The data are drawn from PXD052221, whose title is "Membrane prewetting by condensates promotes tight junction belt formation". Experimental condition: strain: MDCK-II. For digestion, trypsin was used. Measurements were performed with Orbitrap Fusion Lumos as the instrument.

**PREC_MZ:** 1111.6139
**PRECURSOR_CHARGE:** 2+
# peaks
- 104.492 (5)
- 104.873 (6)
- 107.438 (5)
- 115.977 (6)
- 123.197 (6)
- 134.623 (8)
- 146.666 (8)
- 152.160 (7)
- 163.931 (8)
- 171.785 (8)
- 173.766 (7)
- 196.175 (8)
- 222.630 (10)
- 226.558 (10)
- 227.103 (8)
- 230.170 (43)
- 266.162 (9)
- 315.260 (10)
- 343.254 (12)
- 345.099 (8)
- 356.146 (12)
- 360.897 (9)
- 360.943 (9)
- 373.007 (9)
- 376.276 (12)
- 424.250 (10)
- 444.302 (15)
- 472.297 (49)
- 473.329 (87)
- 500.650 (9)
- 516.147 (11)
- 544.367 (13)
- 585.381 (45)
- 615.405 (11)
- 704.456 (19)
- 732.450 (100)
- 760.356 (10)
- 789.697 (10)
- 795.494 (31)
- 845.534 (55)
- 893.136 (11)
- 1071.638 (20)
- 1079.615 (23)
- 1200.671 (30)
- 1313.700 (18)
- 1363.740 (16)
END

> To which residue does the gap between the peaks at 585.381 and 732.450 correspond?
Gap 147.069: phenylalanine (F), residue mass 147.068.

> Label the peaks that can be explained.
376.28	y1
473.33	y2
544.37	y3
615.41	y4
343.25	b1
472.30	b2
585.38	b3
732.45	b4
845.53	b5
1071.64	b7
1200.67	b8
1363.74	b9
795.49	y6-64
1313.70	y10-64
315.26	a1
444.30	a2
704.46	a4
1079.62	p-64(2+)
227.10	internal PE
356.15	internal PEE
230.17	whole tag

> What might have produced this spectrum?
* [TMT6plex]-LELFLPEEYPM[Oxidation]AAPK[TMT6plex] | near certain, 99%

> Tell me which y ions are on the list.
y1, y2, y3 and y4.

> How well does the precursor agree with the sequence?
Compared with the calculated m/z (1111.6128), the error amounts to +1.0 ppm.

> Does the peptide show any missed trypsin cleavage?
There are none.